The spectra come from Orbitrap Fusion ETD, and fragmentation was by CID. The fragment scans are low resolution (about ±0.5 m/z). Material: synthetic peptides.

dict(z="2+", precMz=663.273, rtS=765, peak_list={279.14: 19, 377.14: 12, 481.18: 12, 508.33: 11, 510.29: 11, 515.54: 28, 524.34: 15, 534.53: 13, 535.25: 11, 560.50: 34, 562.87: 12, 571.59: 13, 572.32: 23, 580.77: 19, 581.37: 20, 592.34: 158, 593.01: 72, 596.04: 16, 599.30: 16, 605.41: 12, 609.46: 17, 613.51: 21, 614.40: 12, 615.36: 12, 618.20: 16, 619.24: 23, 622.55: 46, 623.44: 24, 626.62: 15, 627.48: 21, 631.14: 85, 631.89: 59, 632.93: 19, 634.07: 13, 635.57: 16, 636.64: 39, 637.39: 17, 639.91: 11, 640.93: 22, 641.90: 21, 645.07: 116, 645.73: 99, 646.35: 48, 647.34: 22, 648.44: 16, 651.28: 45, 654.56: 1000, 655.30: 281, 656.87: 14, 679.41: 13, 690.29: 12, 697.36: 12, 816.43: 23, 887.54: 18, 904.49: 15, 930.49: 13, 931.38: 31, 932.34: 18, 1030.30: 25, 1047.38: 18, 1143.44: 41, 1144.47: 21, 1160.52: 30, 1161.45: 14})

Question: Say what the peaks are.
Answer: 931.38 (y8), 1160.52 (b10), 816.43 (y7-H2O), 1030.30 (b9-NH3), 1143.44 (b10-NH3), 654.56 (prec-H2O^2), 1144.47 (b10-NH3 M+1), 1161.45 (b10 M+1)

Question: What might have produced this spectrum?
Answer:
  QEHPHTDSDLM[Oxidation] (99%)

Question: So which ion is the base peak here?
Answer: m/z 654.56 = prec-H2O^2; the whole peptide after loss of water.